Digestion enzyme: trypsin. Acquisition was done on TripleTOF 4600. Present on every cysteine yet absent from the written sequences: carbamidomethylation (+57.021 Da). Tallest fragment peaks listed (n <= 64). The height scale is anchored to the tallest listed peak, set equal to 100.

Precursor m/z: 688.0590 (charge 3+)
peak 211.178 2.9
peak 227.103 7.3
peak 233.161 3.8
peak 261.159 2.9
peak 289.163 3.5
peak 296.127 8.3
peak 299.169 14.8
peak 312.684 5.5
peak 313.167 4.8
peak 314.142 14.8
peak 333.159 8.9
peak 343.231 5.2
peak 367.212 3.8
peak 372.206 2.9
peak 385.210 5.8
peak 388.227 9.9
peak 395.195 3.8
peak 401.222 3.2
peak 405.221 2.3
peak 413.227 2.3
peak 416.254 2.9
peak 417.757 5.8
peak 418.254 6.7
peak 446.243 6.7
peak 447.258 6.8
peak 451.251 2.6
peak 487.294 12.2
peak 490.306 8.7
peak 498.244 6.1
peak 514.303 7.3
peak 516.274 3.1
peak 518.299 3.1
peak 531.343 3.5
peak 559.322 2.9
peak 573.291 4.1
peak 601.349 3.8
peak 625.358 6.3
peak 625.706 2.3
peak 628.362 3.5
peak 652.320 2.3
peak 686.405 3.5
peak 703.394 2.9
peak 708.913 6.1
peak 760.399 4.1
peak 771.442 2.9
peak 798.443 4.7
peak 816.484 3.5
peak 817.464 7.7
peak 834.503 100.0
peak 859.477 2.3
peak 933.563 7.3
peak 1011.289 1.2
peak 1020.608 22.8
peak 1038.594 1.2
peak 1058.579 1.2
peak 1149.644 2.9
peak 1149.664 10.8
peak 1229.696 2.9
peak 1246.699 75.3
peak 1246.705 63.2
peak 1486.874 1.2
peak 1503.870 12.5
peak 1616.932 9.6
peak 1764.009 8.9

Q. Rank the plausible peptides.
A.
  IGQFLSGIPESVPIHVVNR: 99%

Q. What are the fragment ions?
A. y_2 289.163; y_3 388.227; y_4 487.294; y_5^2 312.684; y_7 834.503; y_7^2 417.757; y_8 933.563; y_9 1020.608; y_10 1149.644; y_11 1246.699; y_13^2 708.913; y_15 1616.932; y_16 1764.009; b_3 299.169; b_4 446.243; b_5 559.322; b_7 703.394; y_7-NH3 817.464; y_11-NH3 1229.696; b_6-H2O 628.362; b_8-H2O 798.443; internal-PE 227.103; internal-FL 261.159; internal-GQF 333.159

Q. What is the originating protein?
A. 3-ketoacyl-CoA thiolase, peroxisomal (acaa1.L, Q7SYR2), residues 98 to 116; the same sequence is also encoded elsewhere (other genes: 1).